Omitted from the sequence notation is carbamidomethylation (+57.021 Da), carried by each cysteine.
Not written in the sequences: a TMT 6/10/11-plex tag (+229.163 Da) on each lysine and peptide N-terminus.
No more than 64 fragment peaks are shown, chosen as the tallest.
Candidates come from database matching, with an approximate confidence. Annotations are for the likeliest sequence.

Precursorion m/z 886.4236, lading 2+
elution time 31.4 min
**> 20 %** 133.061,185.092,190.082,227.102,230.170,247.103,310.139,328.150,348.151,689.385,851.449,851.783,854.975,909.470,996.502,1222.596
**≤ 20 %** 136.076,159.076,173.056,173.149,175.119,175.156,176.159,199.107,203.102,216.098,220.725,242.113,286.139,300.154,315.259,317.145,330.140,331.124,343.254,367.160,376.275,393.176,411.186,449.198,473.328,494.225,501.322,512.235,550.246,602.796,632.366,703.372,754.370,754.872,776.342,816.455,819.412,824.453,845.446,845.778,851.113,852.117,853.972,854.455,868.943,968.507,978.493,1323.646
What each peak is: 996.502 b8; 133.061 y1; 348.151 y4; 227.102 int PE; 909.470 b7; 1222.596 b10; 190.082 y2; 247.103 y3; 230.170 cleaved tag; 310.139 int PET-H2O; 185.092 int SP; 328.150 int PET; 689.385 b5; 968.507 a8; 776.342 y8; 632.366 b4; 449.198 y5; 216.098 int TGG; 343.254 b1; 1323.646 b11; 978.493 b8-H2O; 173.056 y2-NH3; 473.328 a3; 501.322 b3; 159.076 int GT; 550.246 y6; 199.107 int PE-CO; 331.124 y4-NH3; 203.102 int TT; 242.113 int GSP; 330.140 y4-H2O; 315.259 a1; 317.145 int TTGG; 136.076 Imm-Y
Interpretation: IGTMGYGSPETTTGGN
Conf.: very strong
Modifications: only the fixed ones; Molecular formula: C71[13C]4H119N18[15N]O28S; Calculated mass: 1770.8297 Da; Mass error: +1.7 ppm; Share of listed intensity explained: 63%; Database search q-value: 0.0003; Protein: Protein RecA (recA, A0ABX6NL52); Organism: Oceanidesulfovibrio marinus; Termini: one end was not made by the enzyme; Order not fixed by the main ion series: G2-T3, Y6-G7, P9-E10

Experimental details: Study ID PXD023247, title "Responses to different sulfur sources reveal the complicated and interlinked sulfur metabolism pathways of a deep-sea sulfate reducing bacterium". The sample analysed here came from Oceanidesulfovibrio marinus. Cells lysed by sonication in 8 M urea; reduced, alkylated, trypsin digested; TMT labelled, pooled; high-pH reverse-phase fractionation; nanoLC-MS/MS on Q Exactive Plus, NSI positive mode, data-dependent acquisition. Sample conditions: run type: fraction series; strain: CS1; material: cells. Enzyme used for proteolysis: trypsin. Mass spectrometer Q Exactive Plus, fragmentation HCD.